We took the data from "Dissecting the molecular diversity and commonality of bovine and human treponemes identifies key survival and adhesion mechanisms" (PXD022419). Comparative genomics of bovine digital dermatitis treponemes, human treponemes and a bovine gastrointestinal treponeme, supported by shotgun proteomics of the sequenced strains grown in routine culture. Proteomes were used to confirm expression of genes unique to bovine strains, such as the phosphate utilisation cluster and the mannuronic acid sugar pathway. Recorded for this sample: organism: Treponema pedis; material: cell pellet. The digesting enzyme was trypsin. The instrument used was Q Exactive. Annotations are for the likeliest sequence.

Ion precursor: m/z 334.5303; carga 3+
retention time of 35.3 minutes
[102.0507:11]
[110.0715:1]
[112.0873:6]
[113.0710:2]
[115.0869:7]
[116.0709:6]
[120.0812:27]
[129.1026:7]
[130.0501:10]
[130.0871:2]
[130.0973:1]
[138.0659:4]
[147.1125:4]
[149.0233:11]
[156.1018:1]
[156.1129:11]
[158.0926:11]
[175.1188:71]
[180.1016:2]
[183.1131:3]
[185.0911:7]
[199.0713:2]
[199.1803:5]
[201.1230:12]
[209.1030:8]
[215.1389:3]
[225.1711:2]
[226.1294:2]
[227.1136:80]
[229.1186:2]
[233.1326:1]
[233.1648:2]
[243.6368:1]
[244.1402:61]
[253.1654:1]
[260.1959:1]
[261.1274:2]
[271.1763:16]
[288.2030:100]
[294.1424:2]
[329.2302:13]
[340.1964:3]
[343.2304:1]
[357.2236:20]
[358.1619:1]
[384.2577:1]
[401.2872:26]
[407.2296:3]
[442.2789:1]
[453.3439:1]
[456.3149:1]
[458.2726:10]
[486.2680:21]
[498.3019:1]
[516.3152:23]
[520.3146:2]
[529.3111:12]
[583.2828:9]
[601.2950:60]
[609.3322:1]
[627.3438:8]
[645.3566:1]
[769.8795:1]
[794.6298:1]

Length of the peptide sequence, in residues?
A total of 8 residues.

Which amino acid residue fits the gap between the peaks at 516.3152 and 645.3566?
Between the peaks lies a gap of 129.0414, matching glutamate (E), for which the residue mass is 129.0426.

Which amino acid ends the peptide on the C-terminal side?
Arginine (R).

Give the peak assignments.
175.1188 → y1 +R
288.2030 → y2 +I
401.2872 → y3 +I
516.3152 → y4 +D
645.3566 → y5 +E
244.1402 → b2 +SR
357.2236 → b3 +I
486.2680 → b4 +E
243.6368 → b4 2+
601.2950 → b5 +D
158.0926 → y1-NH3
271.1763 → y2-NH3
384.2577 → y3-NH3
498.3019 → y4-H2O
627.3438 → y5-H2O
226.1294 → b2-H2O
227.1136 → b2-NH3
340.1964 → b3-NH3
583.2828 → b5-H2O
329.2302 → a3
458.2726 → a4
201.1230 → internal DI-CO
229.1186 → internal DI
358.1619 → internal IED
112.0873 → imm(R-NH3)

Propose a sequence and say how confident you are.
SRIEDIIR 0.99

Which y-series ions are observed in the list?
y1, y2, y3, y4 and y5.

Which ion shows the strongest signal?
The peak at m/z 288.2030 comes from y2, that is, the last 2 residues (IR), charge 1+.

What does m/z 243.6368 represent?
Assignment for m/z 243.6368: b4 2+, i.e. the first 4 residues (SRIE), charge 2+.